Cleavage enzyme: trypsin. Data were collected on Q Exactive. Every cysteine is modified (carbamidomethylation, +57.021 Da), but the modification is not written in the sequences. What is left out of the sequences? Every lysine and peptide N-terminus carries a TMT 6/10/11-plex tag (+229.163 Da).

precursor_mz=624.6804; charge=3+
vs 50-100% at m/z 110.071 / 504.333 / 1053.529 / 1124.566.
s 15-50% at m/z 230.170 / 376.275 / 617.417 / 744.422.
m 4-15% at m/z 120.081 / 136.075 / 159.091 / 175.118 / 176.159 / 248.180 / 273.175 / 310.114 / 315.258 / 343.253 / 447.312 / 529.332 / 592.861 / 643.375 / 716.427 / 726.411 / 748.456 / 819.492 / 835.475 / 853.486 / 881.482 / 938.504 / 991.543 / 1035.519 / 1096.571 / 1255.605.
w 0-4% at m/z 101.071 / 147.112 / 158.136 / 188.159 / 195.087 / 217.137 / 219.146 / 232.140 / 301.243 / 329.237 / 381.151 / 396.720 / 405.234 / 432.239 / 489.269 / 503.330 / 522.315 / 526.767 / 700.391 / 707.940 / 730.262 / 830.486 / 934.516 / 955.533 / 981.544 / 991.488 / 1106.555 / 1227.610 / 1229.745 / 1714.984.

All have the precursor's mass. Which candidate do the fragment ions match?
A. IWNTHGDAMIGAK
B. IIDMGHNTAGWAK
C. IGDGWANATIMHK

The answer is IWNTHGDAMIGAK, option A.

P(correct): 99%
Assignments:
376.275 → y1
447.312 → y2
504.333 → y3
617.417 → y4
748.456 → y5
819.492 → y6
934.516 → y7
991.543 → y8
343.253 → b1
529.332 → b2
643.375 → b3
744.422 → b4
881.482 → b5
938.504 → b6
1053.529 → b7
1124.566 → b8
1255.605 → b9
726.411 → b4-H2O
432.239 → b5-H2O 2+
1035.519 → b7-H2O
1106.555 → b8-H2O
315.258 → a1
716.427 → a4
853.486 → a5
1096.571 → a8
1227.610 → a9
195.087 → int(HG)
310.114 → int(HGD)
381.151 → int(HGDA)
110.071 → imm. H
159.091 → imm. W
230.170 → intact tag